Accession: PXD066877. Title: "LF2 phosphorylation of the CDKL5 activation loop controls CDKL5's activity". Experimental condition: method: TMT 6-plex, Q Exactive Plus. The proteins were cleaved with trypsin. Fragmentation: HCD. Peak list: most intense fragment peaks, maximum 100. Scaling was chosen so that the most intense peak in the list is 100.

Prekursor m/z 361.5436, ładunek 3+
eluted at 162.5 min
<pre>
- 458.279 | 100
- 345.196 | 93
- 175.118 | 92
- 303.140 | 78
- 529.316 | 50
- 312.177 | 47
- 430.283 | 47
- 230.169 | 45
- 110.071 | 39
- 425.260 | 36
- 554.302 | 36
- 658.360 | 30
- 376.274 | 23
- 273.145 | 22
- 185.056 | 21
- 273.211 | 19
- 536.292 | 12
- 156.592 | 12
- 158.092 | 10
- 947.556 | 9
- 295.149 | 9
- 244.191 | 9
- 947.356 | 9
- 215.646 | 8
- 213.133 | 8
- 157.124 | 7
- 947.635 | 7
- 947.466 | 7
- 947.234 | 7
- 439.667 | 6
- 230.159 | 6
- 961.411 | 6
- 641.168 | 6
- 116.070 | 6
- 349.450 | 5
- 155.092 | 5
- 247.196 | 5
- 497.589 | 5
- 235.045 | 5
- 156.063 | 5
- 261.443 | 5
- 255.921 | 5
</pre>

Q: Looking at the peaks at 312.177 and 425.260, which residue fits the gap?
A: The gap equals 113.083 and corresponds to leucine or isoleucine (L/I), which has a residue mass of 113.084.

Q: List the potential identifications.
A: [TMT6plex]-DIAELHR (0.98)

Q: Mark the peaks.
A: 110.071 [H immonium], 156.592 [y_2 2+], 158.092 [y_1-NH3], 175.118 [y_1], 213.133 [y_3 2+], 230.169 [cleaved tag], 295.149 [y_2-NH3], 312.177 [y_2], 345.196 [b_1], 425.260 [y_3], 430.283 [a_2], 458.279 [b_2], 529.316 [b_3], 536.292 [y_4-H2O], 554.302 [y_4], 658.360 [b_4]

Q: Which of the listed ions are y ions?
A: y1, y2, y3 and y4.

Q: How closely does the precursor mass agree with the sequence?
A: The calculated m/z is 361.5434, so the error is +0.6 ppm.

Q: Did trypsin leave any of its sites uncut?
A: Zero.

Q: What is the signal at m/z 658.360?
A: The ion at m/z 658.360 is b_4, corresponding to the first 4 residues (DIAE), charge 1+.